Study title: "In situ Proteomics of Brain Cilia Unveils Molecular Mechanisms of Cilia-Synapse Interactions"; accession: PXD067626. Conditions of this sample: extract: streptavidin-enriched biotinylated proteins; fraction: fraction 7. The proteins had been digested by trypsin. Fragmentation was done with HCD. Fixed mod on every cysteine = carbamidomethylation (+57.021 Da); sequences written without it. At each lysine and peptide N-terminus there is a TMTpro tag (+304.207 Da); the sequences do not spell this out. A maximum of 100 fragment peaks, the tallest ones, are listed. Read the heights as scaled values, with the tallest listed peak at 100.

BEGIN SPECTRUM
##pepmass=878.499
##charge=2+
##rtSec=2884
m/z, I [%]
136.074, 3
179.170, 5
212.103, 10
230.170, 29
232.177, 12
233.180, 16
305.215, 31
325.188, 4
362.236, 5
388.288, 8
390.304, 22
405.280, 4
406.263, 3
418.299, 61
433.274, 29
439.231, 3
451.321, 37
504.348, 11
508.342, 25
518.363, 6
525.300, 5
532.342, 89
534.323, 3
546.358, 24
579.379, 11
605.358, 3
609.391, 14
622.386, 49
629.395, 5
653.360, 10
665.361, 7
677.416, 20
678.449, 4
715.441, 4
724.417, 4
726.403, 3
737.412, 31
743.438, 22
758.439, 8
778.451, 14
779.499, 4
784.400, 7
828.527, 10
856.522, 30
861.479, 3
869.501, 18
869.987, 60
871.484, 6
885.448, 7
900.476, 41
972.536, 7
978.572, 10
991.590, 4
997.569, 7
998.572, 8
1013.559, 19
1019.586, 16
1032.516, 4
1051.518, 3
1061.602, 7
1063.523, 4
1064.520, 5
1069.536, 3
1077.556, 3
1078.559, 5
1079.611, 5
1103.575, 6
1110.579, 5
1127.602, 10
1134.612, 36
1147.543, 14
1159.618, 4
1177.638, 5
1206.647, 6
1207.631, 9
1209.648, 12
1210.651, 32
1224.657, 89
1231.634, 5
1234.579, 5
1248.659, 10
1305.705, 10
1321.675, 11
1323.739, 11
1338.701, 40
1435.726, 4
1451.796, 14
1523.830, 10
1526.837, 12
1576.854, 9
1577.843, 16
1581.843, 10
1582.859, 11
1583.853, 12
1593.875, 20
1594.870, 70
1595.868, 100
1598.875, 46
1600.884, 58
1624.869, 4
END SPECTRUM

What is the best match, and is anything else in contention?
* LNPNLYDNGK 99%

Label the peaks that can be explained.
451.321 [y1]; 508.342 [y2]; 622.386 [y3]; 737.412 [y4]; 900.476 [y5]; 1013.559 [y6]; 1127.602 [y7]; 1224.657 [y8]; 1338.701 [y9]; 418.299 [b1]; 532.342 [b2]; 629.395 [b3]; 743.438 [b4]; 856.522 [b5]; 1019.586 [b6]; 1134.612 [b7]; 1248.659 [b8]; 605.358 [y3-NH3]; 1110.579 [y7-NH3]; 1206.647 [y8-H2O]; 1207.631 [y8-NH3]; 1321.675 [y9-NH3]; 1231.634 [b8-NH3]; 390.304 [a1]; 504.348 [a2]; 715.441 [a4]; 828.527 [a5]; 991.590 [a6]; 869.501 [prec-H2O++]; 869.987 [prec-NH3++]; 212.103 [internal NP]; 325.188 [internal PNL]; 439.231 [internal NPNL]; 136.074 [Y immonium]; 305.215 [cleaved tag]